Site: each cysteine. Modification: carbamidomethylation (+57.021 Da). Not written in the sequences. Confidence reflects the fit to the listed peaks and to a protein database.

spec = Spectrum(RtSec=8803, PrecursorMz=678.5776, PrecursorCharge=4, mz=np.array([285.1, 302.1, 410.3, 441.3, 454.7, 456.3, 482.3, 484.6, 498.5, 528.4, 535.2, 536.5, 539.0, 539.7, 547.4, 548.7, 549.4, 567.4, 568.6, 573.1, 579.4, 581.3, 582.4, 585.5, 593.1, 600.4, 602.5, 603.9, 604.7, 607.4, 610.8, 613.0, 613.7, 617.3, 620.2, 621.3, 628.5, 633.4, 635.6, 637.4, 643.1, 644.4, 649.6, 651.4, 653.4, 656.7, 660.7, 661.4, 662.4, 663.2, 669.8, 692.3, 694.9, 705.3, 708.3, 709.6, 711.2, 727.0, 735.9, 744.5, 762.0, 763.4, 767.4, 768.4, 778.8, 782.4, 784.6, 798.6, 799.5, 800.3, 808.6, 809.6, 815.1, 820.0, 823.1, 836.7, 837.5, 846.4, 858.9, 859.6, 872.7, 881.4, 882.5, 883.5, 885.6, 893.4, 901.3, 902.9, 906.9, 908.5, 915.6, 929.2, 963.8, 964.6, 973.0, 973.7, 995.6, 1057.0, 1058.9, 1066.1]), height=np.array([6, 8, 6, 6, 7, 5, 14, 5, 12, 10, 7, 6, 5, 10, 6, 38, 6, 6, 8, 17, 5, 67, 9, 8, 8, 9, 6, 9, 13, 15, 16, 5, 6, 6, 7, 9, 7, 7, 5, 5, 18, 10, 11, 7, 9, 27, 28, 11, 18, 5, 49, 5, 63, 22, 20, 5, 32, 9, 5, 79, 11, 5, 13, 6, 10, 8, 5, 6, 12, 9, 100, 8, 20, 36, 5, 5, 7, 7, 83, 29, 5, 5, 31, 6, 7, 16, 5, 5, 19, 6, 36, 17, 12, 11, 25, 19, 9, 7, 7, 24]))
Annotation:
ion	m/z
y4	536.5
y5	651.4
y6	708.3
y7	837.5
y8	908.5
y9++	528.4
y11++	621.3
y12++	694.9
y13++	744.5
y14++	808.6
y15++	858.9
y16++	915.6
y17++	973.0
y18++	1066.1
y18+++	711.2
b4	482.3
b5	581.3
b6	767.4
b7	882.5
b8	995.6
b8++	498.5
b9++	548.7
b11++	662.4
b11-H2O++	653.4
b12-H2O++	727.0
b14-H2O++	820.0
b16-H2O++	929.2
b5 isotope	582.4
b6 isotope	768.4
b7 isotope	883.5
Sequences that fit:
1. R(+10.01)EDAVWDLTQVFADFAEGDFHPK(+8.01) [99%]
Precursor mass error: +1.1 ppm; Organism: Staphylococcus aureus; Precursor neutral mass: 2710.281 Da

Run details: The biological source of the sample is Staphylococcus aureus subsp. aureus str. Newman. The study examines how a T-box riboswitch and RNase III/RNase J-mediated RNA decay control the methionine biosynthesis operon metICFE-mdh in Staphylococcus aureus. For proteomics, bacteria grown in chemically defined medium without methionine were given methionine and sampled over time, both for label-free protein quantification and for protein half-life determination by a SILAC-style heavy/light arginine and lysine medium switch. The digesting enzyme was trypsin. Fragmentation technique: CID. Fragment tolerance: 0.5 m/z.